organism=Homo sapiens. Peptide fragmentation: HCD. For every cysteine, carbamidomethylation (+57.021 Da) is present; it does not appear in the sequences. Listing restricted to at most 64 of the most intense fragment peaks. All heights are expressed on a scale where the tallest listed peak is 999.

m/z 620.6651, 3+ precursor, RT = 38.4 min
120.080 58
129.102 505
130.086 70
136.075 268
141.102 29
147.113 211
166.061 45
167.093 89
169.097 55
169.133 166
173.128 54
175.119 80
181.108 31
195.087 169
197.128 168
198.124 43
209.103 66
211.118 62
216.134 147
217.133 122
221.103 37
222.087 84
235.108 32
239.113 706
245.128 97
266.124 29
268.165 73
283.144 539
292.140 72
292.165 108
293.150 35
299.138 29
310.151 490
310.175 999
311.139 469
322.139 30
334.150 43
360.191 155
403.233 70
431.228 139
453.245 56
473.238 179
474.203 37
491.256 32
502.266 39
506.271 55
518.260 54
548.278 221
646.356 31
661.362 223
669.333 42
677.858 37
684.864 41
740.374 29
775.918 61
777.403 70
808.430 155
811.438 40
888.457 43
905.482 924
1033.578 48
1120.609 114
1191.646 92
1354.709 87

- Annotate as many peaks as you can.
  m/z 175.119: y1 +R
m/z 491.256: y4 +TSQ
m/z 548.278: y5 +G
m/z 661.362: y6 +L
m/z 808.430: y7 +F
m/z 905.482: y8 +P
m/z 453.245: y8(2+)
m/z 1033.578: y9 +K
m/z 1120.609: y10 +S
m/z 1191.646: y11 +A
m/z 1354.709: y12 +Y
m/z 677.858: y12(2+)
m/z 775.918: y14(2+) +PV
m/z 811.438: y15(2+) +A
m/z 239.113: b2 +TH
m/z 310.151: b3 +A
m/z 506.271: b5 +PV
m/z 669.333: b6 +Y
m/z 740.374: b7 +A
m/z 888.457: y8-NH3
m/z 221.103: b2-H2O
m/z 292.140: b3-H2O
m/z 518.260: b10-NH3(2+)
m/z 211.118: a2
m/z 141.102: int. AP-CO
m/z 169.097: int. AP
m/z 169.133: int. PV-CO
m/z 181.108: int. HA-CO
m/z 197.128: int. PV
m/z 198.124: int. SK-H2O
m/z 209.103: int. HA
m/z 216.134: int. SK
m/z 217.133: int. PF-CO
m/z 235.108: int. YA
m/z 245.128: int. PF
m/z 268.165: int. APV
m/z 322.139: int. YAS
m/z 360.191: int. PVY
m/z 431.228: int. APVY
m/z 646.356: int. PVYASK
m/z 120.080: imm F
m/z 136.075: imm Y

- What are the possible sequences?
  THAPVYASKPFLGTSQR
Estimated confidence: very high, 99%
Alternatives: none found